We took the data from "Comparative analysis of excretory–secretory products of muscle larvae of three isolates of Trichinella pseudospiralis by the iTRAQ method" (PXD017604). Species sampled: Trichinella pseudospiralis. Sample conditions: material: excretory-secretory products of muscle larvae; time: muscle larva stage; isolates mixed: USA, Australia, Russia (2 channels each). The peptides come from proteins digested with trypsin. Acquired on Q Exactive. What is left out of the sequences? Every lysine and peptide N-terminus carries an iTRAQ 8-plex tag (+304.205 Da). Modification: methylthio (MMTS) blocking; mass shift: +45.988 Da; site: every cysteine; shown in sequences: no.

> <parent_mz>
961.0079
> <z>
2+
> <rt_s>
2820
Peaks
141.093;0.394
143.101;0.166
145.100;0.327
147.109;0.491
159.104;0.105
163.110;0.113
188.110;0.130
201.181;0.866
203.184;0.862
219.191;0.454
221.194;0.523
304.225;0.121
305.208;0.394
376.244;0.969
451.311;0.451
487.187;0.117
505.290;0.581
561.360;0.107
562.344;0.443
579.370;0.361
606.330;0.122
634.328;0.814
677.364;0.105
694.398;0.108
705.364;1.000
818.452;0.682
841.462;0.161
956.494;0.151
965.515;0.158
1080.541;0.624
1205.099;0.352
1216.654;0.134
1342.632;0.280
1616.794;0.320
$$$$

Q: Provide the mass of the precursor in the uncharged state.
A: First m/z − 1.00728, then × 2: 1920.001 Da.

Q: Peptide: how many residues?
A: 11 amino acid residues.

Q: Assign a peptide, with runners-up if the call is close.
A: AEEALFDFDQK
Confidence: 99%
Could also be: none

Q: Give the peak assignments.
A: 451.31 = y(1), 579.37 = y(2), 694.40 = y(3), 841.46 = y(4), 956.49 = y(5), 376.24 = b(1), 505.29 = b(2), 634.33 = b(3), 705.36 = b(4), 818.45 = b(5), 965.52 = b(6), 1080.54 = b(7), 1342.63 = b(9), 561.36 = y(2)-H2O, 562.34 = y(2)-NH3, 677.36 = y(3)-NH3, 606.33 = a(3), 305.21 = whole tag

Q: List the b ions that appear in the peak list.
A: b1, b2, b3, b4, b5, b6, b7 and b9.

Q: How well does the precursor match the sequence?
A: Theory gives m/z 961.0118; the error is then -4.0 ppm.